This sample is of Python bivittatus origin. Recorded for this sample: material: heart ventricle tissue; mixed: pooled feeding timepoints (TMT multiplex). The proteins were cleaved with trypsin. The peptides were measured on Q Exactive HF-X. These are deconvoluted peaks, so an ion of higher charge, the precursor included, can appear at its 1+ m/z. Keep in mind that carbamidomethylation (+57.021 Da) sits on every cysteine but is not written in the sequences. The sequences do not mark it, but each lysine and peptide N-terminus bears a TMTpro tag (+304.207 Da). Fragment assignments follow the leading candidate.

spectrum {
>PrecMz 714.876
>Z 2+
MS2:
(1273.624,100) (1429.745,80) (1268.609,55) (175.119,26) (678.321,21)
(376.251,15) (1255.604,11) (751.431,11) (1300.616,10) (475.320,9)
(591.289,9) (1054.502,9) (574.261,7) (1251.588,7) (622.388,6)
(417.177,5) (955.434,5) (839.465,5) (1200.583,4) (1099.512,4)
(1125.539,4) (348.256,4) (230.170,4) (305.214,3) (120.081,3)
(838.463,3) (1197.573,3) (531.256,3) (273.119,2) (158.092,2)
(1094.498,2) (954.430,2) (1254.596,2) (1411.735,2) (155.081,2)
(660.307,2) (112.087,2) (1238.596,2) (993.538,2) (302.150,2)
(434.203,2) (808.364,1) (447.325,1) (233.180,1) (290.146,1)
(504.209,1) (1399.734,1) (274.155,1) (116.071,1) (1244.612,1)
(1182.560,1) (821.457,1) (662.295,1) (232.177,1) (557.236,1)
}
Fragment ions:
* 175.12 = y1+ +R
* 290.15 = y2+ +D
* 591.29 = y5+ +PGF
* 678.32 = y6+ +S
* 954.43 = y8+ +FE
* 376.25 = b1+ +A
* 475.32 = b2+ +V
* 622.39 = b3+ +F
* 751.43 = b4+ +E
* 838.46 = b5+ +S
* 158.09 = y1-NH3+
* 273.12 = y2-NH3+
* 574.26 = y5-NH3+
* 660.31 = y6-H2O+
* 348.26 = a1+
* 447.33 = a2+
* 302.15 = internal PGF
* 417.18 = internal PGFD
* 112.09 = imm. R-NH3
* 120.08 = imm. F
* 305.21 = intact tag
Plausible peptides:
1. AVFESPGFDR (firm, 99%)
Chemical formula: C59[13C]7H98N14[15N]2O19; Monoisotopic mass: 1427.7370 Da; Explained intensity: 29%; Bonds covered: 7 of 9; Protein: Acyl-coenzyme A thioesterase 13 (ACOT13, A0A9F2N9X8); Location: 15-24; Protein's organism: Python bivittatus; Residues the ladder does not order: P6-F8